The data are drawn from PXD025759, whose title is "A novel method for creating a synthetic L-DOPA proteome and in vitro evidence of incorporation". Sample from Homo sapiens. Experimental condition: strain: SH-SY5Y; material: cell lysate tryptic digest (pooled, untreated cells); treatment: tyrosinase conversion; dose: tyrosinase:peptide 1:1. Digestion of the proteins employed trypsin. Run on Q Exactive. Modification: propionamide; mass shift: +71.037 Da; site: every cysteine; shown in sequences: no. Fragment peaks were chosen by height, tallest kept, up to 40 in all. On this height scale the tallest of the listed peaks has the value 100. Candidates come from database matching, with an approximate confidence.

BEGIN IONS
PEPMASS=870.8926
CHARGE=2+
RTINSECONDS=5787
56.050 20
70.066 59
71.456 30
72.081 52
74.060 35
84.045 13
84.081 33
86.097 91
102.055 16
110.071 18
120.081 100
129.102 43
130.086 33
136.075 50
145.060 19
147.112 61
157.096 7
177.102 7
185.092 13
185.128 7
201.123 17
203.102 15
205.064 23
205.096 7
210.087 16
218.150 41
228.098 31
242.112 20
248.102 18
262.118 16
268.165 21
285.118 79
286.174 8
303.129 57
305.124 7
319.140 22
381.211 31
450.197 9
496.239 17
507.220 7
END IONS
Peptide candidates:
1) [+43.0058]-TTGFGM[+15.9949]IYDSLDYAK (prob. 0.90)
Mods: carbamylation on the N-terminus and oxidation on M6; Calculated mass: 1739.7713 Da; Precursor mass error: -0.3 ppm; Intensity explained: 69%; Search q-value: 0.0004; From protein: Small ribosomal subunit protein eS24 (RPS24, P62847); Position in protein: 69-83; Measured neutral mass: 1739.771 Da
Peak annotations: 120.081 = Imm-F, 86.097 = Imm-L/I, 285.118 = b3-H2O, 147.112 = y1, 303.129 = b3, 136.075 = Imm-Y, 129.102 = y1-H2O, 218.150 = y2, 74.060 = Imm-T, 84.081 = Imm-K-NH3, 130.086 = y1-NH3, 228.098 = b2-H2O, 381.211 = y3, 205.064 = internal GM[+15.9949], 145.060 = b1, 496.239 = y4, 201.123 = y2-NH3, 262.118 = internal GFG, 450.197 = b4, 177.102 = internal GF-CO, 205.096 = internal GF, 507.220 = b5